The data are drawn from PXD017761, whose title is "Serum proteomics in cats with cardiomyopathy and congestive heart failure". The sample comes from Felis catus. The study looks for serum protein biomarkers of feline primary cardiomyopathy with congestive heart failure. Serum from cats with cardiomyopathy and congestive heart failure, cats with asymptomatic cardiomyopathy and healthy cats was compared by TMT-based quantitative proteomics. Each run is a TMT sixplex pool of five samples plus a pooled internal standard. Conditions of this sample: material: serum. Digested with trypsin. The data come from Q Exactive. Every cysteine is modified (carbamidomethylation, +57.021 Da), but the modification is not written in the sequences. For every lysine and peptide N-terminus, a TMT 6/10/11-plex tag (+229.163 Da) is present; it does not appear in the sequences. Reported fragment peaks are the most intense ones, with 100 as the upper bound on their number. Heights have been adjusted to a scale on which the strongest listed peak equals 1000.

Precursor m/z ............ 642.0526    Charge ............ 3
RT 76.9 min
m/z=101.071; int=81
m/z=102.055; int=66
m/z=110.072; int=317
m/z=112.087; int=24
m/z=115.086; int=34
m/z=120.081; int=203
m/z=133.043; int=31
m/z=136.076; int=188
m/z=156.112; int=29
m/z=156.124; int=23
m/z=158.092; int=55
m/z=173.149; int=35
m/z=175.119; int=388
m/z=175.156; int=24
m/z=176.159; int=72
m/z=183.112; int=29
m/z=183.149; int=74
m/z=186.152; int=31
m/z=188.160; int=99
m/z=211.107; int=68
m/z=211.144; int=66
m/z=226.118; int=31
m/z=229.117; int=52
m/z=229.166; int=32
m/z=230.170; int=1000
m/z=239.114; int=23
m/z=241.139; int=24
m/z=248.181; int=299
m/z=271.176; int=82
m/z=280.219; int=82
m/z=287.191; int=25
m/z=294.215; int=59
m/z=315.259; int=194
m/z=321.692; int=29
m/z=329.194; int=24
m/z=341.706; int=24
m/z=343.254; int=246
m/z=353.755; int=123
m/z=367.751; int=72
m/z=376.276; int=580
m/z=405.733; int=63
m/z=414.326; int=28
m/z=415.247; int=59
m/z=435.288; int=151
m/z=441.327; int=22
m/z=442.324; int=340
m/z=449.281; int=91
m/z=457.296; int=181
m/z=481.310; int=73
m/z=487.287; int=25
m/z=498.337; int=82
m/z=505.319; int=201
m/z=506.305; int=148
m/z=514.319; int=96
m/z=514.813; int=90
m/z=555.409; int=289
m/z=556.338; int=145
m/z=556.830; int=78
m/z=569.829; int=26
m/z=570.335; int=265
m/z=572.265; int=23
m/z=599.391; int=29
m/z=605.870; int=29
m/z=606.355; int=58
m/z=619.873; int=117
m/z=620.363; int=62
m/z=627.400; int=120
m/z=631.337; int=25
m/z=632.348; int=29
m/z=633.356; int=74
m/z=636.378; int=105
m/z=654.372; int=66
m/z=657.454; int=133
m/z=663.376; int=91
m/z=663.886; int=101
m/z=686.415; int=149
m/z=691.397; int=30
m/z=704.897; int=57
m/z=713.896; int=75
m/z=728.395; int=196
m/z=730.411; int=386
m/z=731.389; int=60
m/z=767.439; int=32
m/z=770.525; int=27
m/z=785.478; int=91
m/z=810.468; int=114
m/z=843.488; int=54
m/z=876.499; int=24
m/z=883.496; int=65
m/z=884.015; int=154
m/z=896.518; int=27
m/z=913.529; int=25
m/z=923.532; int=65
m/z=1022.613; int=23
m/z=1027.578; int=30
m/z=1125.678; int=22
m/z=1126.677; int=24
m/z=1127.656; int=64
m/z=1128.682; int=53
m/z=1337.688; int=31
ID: KFYNQVSTPLLR [secure]
Chemical formula: C84[13C]8H148N20[15N]2O22 | Calculated mass: 1923.1348 Da | Explained intensity: 37% | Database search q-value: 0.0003 | Neutral mass: 1923.136 Da
Ion assignments:
230.170 tag ion
175.119 y1
570.335 b5^2+
120.081 immonium F
136.076 immonium Y
686.415 y6
506.305 b4^2+
619.873 b6^2+
810.468 b10-17^2+
636.378 prec-17^3+
663.376 b7^2+
785.478 y7
449.281 b3^2+
271.176 y2-17
498.337 y4
101.071 immonium Q
713.896 b8^2+
481.310 y4-17
367.751 b2^2+
654.372 b7-18^2+
294.215 b1^2+
704.897 b8-18^2+
158.092 y1-17
1337.688 y11
1027.578 y9
599.391 y5
896.518 y8-17
913.529 y8
112.087 immonium R-17